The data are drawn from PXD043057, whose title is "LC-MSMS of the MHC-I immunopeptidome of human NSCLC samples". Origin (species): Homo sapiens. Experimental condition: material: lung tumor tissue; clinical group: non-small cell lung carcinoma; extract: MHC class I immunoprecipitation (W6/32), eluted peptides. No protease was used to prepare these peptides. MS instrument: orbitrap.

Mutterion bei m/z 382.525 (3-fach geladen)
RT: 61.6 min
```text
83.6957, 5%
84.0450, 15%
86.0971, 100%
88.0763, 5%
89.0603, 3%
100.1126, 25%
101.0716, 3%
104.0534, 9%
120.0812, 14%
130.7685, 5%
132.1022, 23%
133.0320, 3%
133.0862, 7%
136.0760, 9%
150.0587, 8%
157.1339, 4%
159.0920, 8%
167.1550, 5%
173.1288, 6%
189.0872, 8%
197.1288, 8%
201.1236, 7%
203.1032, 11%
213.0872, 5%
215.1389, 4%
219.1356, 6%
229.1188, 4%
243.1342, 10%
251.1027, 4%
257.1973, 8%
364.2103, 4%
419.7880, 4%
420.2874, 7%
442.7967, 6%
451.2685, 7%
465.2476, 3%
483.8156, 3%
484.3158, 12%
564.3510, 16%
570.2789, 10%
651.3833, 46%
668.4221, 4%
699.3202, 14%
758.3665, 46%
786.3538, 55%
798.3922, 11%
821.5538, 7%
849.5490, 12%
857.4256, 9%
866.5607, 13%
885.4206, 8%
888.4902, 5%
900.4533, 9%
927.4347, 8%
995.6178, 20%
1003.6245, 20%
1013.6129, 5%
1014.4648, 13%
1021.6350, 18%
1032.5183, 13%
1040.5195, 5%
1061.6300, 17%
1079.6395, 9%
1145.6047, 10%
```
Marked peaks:
| m/z | ion |
|---|---|
| 132.1022 | y_1 +L |
| 465.2476 | y_7^2 |
| 786.3538 | b_6 |
| 885.4206 | b_7 +V |
| 1014.4648 | b_8 +E |
| 243.1342 | y_2-18 |
| 1040.5195 | y_8-18 |
| 189.0872 | a_2 |
| 857.4256 | a_7 |
| 570.2789 | int ERFH |
| 84.0450 | immonium E-18 |
| 86.0971 | immonium L/I |
| 120.0812 | immonium F |
Proposed sequence: SEERFHVEL
Estimated probability: 95%
Close rivals: -
PTMs: none | Matched intensity: 35% | Bond coverage: 4 of 8 | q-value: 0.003